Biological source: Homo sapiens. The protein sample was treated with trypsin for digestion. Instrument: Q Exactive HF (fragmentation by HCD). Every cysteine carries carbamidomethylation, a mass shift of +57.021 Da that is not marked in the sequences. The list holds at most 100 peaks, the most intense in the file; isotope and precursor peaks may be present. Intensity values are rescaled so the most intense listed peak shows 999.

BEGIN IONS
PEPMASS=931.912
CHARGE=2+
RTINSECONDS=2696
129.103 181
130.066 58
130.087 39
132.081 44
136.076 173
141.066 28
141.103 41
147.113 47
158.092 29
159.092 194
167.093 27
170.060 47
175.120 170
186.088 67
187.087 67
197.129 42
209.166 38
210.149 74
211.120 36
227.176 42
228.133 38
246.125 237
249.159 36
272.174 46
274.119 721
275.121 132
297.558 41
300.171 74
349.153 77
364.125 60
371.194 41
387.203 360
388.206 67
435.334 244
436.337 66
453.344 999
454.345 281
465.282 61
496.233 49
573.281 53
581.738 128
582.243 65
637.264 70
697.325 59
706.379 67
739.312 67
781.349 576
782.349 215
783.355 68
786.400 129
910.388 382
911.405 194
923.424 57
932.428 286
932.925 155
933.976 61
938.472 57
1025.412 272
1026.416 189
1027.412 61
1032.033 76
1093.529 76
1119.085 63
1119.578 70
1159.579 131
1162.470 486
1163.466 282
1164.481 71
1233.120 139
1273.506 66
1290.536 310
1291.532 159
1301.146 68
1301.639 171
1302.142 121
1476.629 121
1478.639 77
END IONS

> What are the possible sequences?
SWLWQHDEPCYWR (confidence 0.99)

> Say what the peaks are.
136.076 imm Y
158.092 y1-17
159.092 imm W
175.120 y1
246.125 a2
272.174 int. WL-28
274.119 b2
275.121 b2 13C
300.171 int. WL
387.203 b3
388.206 b3 13C
573.281 b4
581.738 y8(2+)
582.243 y8(2+) 13C
637.264 y9-17(2+)
781.349 y5
782.349 y5 13C
783.355 y5 13C2
910.388 y6
1025.412 y7
1026.416 y7 13C
1027.412 y7 13C2
1162.470 y8
1163.466 y8 13C
1273.506 y9-17
1290.536 y9
1291.532 y9 13C
1476.629 y10

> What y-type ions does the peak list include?
y1, y5, y6, y7, y8, y9 and y10.

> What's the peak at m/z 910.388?
m/z 910.388 = y6; the last 6 residues (EPCYWR), charge 1+.

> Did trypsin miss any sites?
There are none.

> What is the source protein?
Small ribosomal subunit protein mS34 (MRPS34, P82930), residues 84 to 96.